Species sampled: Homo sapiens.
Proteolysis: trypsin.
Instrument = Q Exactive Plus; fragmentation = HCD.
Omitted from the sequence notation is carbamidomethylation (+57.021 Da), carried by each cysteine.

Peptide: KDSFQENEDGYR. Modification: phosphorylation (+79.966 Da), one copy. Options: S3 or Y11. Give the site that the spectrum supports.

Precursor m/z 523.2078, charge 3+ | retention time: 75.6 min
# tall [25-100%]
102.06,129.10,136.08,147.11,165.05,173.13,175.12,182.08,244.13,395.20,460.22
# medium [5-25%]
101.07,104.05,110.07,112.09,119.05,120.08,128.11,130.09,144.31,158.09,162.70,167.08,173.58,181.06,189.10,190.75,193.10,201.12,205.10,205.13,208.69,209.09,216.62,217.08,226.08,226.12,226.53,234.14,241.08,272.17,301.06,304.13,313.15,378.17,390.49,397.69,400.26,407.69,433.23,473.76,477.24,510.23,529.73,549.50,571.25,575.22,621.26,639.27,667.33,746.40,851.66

The site is S3, that is, KDS[Phospho]FQENEDGYR. Judged by y3 at 395.20, y4 at 510.23 and y5 at 639.27, the fit is to S3 and not to Y11.

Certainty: 99%
Annotation: 101.07 is imm. Q | 102.06 is imm. E | 112.09 is imm. R-NH3 | 120.08 is imm. F | 136.08 is imm. Y | 158.09 is y1-NH3 | 175.12 is y1 | 226.12 is b2-H2O | 244.13 is b2 | 313.15 is b3-H3PO4 | 378.17 is y3-NH3 | 395.20 is y3 | 460.22 is b4-H3PO4 | 510.23 is y4 | 621.26 is y5-H2O | 639.27 is y5